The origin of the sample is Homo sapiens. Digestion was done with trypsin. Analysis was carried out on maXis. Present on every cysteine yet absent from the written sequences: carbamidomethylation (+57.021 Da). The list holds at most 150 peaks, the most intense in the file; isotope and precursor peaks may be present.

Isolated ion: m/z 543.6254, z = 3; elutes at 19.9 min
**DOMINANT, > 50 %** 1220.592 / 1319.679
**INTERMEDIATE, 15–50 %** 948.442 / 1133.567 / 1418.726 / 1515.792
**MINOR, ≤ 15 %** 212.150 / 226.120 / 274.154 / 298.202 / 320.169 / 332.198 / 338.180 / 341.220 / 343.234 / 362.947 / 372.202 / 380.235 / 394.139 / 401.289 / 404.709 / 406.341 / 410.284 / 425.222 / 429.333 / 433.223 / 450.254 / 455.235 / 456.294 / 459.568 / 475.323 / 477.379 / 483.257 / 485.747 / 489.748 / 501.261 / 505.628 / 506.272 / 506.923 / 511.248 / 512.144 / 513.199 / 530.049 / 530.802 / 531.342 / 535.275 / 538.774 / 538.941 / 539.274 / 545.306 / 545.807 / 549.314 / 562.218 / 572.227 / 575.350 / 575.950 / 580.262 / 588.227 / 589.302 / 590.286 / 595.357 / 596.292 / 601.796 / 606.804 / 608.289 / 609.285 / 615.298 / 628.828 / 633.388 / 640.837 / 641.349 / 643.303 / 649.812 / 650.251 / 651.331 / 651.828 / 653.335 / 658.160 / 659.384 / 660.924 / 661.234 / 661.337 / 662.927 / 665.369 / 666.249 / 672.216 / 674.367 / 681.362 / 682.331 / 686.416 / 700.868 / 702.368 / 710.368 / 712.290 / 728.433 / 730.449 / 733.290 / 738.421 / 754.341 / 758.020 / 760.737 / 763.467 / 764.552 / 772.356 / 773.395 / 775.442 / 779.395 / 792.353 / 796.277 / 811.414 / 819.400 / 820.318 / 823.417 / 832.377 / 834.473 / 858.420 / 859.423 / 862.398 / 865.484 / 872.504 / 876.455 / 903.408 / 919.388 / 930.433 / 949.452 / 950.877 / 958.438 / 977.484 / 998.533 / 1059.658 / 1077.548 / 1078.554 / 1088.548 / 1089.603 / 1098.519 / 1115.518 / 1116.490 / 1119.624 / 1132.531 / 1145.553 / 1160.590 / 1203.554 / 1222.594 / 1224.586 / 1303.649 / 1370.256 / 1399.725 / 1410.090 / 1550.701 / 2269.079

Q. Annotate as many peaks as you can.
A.
mz,ion
401.289,y3 +IIR
659.384,y5 +EE
819.400,y6 +C
948.442,y7 +E
538.774,y8²⁺ +K
1133.567,y9 +G
1220.592,y10 +S
1319.679,y11 +V
1418.726,y12 +V
1515.792,y13 +P
341.220,b7²⁺
485.747,b9²⁺ +EC
641.349,y5-H2O
930.433,y7-H2O
1203.554,y10-NH3
601.796,y10-H2O²⁺
651.331,y11-H2O²⁺
700.868,y12-H2O²⁺
651.828,y11-H2O²⁺ M+1
949.452,y7 M+1

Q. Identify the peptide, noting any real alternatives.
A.
* IPVVSGKECEEIIR: 98%

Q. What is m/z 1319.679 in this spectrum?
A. Peak m/z 1319.679 -> y11: the last 11 residues (VSGKECEEIIR), charge 1+.

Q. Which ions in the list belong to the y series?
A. y3, y5, y6, y7, y8, y9, y10, y11, y12 and y13.

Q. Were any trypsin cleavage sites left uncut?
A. Cleavage was missed after K7, for a total of 1.

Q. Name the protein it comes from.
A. Fibrinogen beta chain (FGB, P02675), residues 233 to 246.